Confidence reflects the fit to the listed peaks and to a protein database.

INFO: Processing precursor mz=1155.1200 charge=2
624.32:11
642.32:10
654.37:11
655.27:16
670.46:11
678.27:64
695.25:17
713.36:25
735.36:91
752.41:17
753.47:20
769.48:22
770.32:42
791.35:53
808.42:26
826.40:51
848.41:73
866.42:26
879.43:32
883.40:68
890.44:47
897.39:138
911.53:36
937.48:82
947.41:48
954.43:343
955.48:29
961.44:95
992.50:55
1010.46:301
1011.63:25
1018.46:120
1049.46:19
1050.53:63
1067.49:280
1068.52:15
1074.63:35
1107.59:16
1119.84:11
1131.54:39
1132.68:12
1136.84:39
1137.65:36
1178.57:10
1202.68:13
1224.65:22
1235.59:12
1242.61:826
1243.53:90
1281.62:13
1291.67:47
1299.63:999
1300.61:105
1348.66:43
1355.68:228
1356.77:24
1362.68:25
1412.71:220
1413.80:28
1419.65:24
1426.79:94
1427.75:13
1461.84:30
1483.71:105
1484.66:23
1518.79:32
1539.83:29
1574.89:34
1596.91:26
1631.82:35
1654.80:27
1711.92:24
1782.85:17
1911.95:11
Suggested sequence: ALGVEQDLALPAIAVIGD(cam)QSSGK
ID confidence: speculative, 25%
Lower-ranked matches: (cam)-ALGVEQDLALPAIAVIGDQSSGK (speculative, 20%); ALGVE(cam)QDLALPAIAVIGDQSSGK (speculative, 10%); ALGVEQDLALPAIAVIGDQSSGK(cam) (speculative, 10%)
Observed mass: 2308.225 Da
Peak annotations (best match):
678.27 y6
695.25 b7-H2O
713.36 b7
735.36 y7
808.42 b8-H2O
826.40 b8
848.41 y8
879.43 b9-H2O
897.39 b9
947.41 y9
992.50 b10-H2O
1010.46 b10
1011.63 b10 isotope
1018.46 y10
1107.59 b11
1131.54 y11
1132.68 y11 isotope
1178.57 b12
1281.62 y13-H2O
1291.67 b13
1299.63 y13
1300.61 y13 isotope
1362.68 b14
1412.71 y14
1413.80 y14 isotope
1461.84 b15
1483.71 y15
1484.66 y15 isotope
1574.89 b16
1596.91 y16
1631.82 b17
1711.92 y17

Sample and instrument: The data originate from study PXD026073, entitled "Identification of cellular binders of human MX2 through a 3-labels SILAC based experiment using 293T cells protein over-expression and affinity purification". Sample species: Homo sapiens. The study searches for cellular proteins that bind the interferon-induced antiviral protein MX2 in human 293T cells. Tagged MX2, MX1, the MX2 R11-13A mutant, GFP or GFP fused to the MX2 amino-terminal domain, or empty vector were over-expressed in cells labelled by 3-plex SILAC, affinity purified, pooled and compared by binding protein ratios. Experimental condition: strain: 293T; material: cell lysate; extract: streptavidin affinity purification. Digested with trypsin. MS used: LTQ Orbitrap Velos. Fragments were measured at unit resolution, so match them within 0.5 m/z.